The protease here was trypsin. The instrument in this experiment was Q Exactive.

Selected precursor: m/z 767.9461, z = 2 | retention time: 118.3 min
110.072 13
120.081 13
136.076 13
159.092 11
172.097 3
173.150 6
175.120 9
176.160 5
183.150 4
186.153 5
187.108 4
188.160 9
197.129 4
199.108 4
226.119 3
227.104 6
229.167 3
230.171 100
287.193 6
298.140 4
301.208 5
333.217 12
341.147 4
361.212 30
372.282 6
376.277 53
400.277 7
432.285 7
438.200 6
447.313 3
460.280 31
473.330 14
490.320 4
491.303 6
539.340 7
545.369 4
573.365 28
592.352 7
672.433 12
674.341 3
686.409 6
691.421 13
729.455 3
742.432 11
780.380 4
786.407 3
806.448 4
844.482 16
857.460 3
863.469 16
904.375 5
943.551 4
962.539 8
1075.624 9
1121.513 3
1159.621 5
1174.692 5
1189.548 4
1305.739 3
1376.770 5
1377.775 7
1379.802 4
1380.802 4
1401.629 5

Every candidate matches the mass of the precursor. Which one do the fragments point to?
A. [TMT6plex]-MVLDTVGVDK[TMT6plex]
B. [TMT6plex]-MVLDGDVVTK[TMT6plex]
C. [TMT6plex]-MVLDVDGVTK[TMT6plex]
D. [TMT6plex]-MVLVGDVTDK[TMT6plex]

Option D, [TMT6plex]-MVLVGDVTDK[TMT6plex].

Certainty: near certain
Fragment ions:
376.277	y1
491.303	y2
592.352	y3
691.421	y4
806.448	y5
863.469	y6
962.539	y7
1075.624	y8
1174.692	y9
361.212	b1
460.280	b2
573.365	b3
672.433	b4
729.455	b5
844.482	b6
943.551	b7
1159.621	b9
333.217	a1
432.285	a2
545.369	a3
230.171	cleaved tag